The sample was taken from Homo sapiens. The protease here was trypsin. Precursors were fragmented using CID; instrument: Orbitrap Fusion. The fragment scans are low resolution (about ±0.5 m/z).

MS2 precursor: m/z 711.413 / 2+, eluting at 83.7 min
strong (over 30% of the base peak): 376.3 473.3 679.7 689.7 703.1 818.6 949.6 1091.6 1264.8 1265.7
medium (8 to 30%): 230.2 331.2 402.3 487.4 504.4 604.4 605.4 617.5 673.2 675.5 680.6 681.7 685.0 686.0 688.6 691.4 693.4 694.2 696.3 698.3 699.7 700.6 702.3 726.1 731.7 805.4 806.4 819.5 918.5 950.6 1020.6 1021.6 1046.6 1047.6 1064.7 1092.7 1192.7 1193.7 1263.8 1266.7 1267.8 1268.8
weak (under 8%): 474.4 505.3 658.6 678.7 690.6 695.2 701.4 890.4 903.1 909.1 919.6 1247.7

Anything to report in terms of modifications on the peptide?
Yes, report a TMT 6/10/11-plex tag on the N-terminus and a TMT 6/10/11-plex tag on K9.

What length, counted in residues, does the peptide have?
Peptide length = 9 residues.

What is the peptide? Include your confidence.
  [TMT6plex]-TAAMSNLQK[TMT6plex] [0.99]

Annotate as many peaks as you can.
376.3 → y1
504.4 → y2
617.5 → y3
818.6 → y5
949.6 → y6
1020.6 → y7
1091.6 → y8
331.2 → b1
402.3 → b2
473.3 → b3
604.4 → b4
691.4 → b5
805.4 → b6
918.5 → b7
1046.6 → b8
487.4 → y2-NH3
702.3 → precursor-H2O^2
474.4 → b3 M+1
505.3 → y2 M+1
605.4 → b4 M+1
806.4 → b6 M+1
819.5 → y5 M+1
919.6 → b7 M+1
950.6 → y6 M+1
1021.6 → y7 M+1
1047.6 → b8 M+1
1092.7 → y8 M+1